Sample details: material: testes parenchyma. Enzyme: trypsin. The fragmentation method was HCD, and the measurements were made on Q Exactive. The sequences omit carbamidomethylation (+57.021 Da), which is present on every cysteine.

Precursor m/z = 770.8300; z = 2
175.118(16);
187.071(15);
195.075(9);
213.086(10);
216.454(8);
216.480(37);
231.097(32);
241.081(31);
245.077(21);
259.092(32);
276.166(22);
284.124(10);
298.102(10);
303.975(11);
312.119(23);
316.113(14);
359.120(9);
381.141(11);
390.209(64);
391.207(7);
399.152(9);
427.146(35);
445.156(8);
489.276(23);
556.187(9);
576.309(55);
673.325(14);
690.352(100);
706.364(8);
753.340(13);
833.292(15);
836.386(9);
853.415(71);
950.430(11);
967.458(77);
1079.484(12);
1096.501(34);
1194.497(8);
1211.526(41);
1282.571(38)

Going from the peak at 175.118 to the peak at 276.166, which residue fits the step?
The residue matching the gap of 101.048 is threonine (T), residue mass 101.048.

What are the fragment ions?
y1 +R at 175.12, y2 +T at 276.17, y3 +N at 390.21, y4 +V at 489.28, y5 +S at 576.31, y6 +N at 690.35, y7 +Y at 853.42, y8 +N at 967.46, y9 +E at 1096.50, y10 +D at 1211.53, y11 +A at 1282.57, b2 +EE at 259.09, b4 +AD at 445.16, y6-NH3 at 673.33, y7-NH3 at 836.39, y8-NH3 at 950.43, y9-NH3 at 1079.48, y10-NH3 at 1194.50, b2-H2O at 241.08, b3-H2O at 312.12, b4-H2O at 427.15, b5-H2O at 556.19, b7-H2O at 833.29, a2 at 231.10, int AD at 187.07, int DE at 245.08, int EAD-H2O at 298.10, int EAD at 316.11, int DEN at 359.12

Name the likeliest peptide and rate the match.
EEADENYNSVNTR
Assignment confidence: 99%

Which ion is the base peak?
The peak at m/z 690.352 is y6: the last 6 residues (NSVNTR), charge 1+.